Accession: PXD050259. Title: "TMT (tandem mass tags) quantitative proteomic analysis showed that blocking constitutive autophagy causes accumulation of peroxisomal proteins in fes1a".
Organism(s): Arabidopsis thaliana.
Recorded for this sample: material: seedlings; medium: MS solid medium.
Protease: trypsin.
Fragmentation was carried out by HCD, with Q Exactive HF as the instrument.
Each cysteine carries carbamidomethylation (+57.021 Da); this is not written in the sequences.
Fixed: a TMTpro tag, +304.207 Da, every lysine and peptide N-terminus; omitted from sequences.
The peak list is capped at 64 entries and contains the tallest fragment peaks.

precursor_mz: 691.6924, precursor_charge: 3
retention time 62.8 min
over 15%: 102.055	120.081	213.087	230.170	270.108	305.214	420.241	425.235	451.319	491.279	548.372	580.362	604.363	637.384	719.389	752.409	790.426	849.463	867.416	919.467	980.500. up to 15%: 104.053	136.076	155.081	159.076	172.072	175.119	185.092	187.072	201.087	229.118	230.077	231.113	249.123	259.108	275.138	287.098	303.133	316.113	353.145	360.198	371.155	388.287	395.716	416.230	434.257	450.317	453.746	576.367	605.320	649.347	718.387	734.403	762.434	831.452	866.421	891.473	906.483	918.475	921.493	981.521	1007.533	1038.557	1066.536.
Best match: DAIDAEFTGPDGEK, 99%
Elemental formula: C78[13C]14H143N17[15N]4O32
Calculated mass: 2072.0559 Da
Mass error: -0.3 ppm
Explained intensity: 78%
Ion assignments: 451.319 y1+ | 580.362 y2+ | 637.384 y3+ | 752.409 y4+ | 849.463 y5+ | 425.235 y5++ | 906.483 y6+ | 453.746 y6++ | 1007.533 y7+ | 420.241 b1+ | 491.279 b2+ | 604.363 b3+ | 719.389 b4+ | 790.426 b5+ | 919.467 b6+ | 1066.536 b7+ | 734.403 y4-H2O+ | 831.452 y5-H2O+ | 416.230 y5-H2O++ | 576.367 a3+ | 762.434 a5+ | 891.473 a6+ | 155.081 int(GP) | 159.076 int(TG) | 185.092 int(PD-CO) | 187.072 int(DA) | 201.087 int(AE) | 213.087 int(PD) | 229.118 int(ID) | 231.113 int(FT-H2O) | 249.123 int(FT) | 270.108 int(GPD) | 316.113 int(DAE) | 371.155 int(TGPD) | 102.055 imm(E) | 120.081 imm(F) | 305.214 whole tag